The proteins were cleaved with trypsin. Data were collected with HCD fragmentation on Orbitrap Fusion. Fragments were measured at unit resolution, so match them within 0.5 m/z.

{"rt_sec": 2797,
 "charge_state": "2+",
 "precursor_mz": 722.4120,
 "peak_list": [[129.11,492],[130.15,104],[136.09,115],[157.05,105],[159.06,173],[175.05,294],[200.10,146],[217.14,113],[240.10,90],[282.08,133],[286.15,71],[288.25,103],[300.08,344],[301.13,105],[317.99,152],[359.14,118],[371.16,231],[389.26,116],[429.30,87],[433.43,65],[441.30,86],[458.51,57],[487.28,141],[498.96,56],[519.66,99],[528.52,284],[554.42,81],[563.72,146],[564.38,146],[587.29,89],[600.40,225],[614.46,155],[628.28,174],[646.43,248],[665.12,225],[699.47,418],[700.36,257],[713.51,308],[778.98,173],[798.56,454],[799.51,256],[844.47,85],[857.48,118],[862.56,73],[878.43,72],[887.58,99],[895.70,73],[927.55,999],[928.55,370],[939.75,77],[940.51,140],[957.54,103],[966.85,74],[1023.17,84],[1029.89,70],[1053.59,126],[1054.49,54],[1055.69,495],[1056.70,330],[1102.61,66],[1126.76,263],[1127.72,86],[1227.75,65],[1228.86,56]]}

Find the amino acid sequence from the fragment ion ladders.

For the precursor at m/z 722.4120 in charge state 2+, the neutral mass is 1442.809 Da.

With water plus a proton (19.018) as the starting point, the y ladder from the C-terminus reads:
y1 175.05: +156.03 = R
y2 288.25: +113.20 = L/I
y3 359.14: +70.89 = A
y4 487.28: +128.14 = K/Q
y5 600.40: +113.12 = L/I
y6 699.47: +99.07 = V
y7 798.56: +99.09 = V
y8 927.55: +128.99 = E
y9 1055.69: +128.14 = K/Q
y10 1126.76: +71.07 = A
y11 1227.75: +100.99 = T
The gap from the last y ion to the whole peptide (MH+) is 216.07, which corresponds to a gap that may be C + L/I, or D + T, or E + S (this step gives no order)

b ions: N-terminus first, starting mass one proton (1.007):
b2 217.14: +216.13 = a gap that may be C + L/I, or D + T, or E + S (this step gives no order)
b4 389.26: +172.12 = a gap that may be A + T, or D + G (this step gives no order)
b6 646.43: +257.17 = a gap that may be A + W, or E + K/Q, or R + T (this step gives no order)
b8 844.47: +198.04 = a gap that may be P + T, or V + V (this step gives no order)
b9 957.54: +113.07 = L/I

Combined: <gap 216.13>TA(K/Q)EVVL(K/Q)ALR. These steps give only the mass of each gap. L = Leu or Ile.

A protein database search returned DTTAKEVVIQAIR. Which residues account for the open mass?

- DT: calculated 216.075, observed 216.13
Total: 1442.809 Da calculated, 1442.809 Da from the precursor.

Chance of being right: 99%
Peak labels: y1-H2O 157.05 | y1 175.05 | b2-NH3 200.10 | b2 217.14 | y2 288.25 | b3-H2O 300.08 | y3 359.14 | b4-H2O 371.16 | b4 389.26 | y4 487.28 | y9(2+) 528.52 | y5 600.40 | y11(2+) 614.46 | b6-H2O 628.28 | b6 646.43 | y12(2+) 665.12 | y6 699.47 | precursor-H2O(2+) 713.51 | y7 798.56 | y7 iso1 799.51 | b8 844.47 | y8 927.55 | y8 iso1 928.55 | b9-NH3 940.51 | b9 957.54 | y9 1055.69 | y9 iso1 1056.70 | y10 1126.76 | y10 iso1 1127.72 | y11 1227.75 | y11 iso1 1228.86